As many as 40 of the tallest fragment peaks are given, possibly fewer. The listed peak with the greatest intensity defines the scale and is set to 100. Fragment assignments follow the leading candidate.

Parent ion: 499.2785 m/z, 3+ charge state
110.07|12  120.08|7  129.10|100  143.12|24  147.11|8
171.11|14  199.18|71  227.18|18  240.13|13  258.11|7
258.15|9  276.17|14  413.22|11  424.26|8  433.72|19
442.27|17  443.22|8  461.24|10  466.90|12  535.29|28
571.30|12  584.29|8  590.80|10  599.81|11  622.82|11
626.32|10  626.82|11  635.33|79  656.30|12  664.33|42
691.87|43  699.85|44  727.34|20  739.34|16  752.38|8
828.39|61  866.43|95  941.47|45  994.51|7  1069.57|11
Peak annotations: 147.11 = y1, 413.22 = y3, 656.30 = y5, 727.34 = y6, 828.39 = y7, 941.47 = y8, 1069.57 = y9, 535.29 = y9^2+, 599.81 = y10^2+, 635.33 = y11^2+, 691.87 = y12^2+, 227.18 = b2, 129.10 = y1-H2O, 258.15 = y2-H2O, 590.80 = y10-H2O^2+, 626.32 = y11-H2O^2+, 626.82 = y11-NH3^2+, 199.18 = a2, 110.07 = immonium H
Proposed peptides: {"LLAEKLTANEHEK": 0.99}
Molecular formula: C65H110N18O22
Monoisotopic mass: 1494.8042 Da
Explained intensity: 59%

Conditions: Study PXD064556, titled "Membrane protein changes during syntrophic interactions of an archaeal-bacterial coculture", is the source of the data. The study's record names Nitratidesulfovibrio vulgaris str. Hildenborough and Methanococcus maripaludis S2. The sample: material: whole cells; medium: CCMA medium, anaerobic, 37 °C; time: stationary phase. The protease here was trypsin. Tandem mass spectra were obtained on Orbitrap Exploris 480 by means of HCD fragmentation.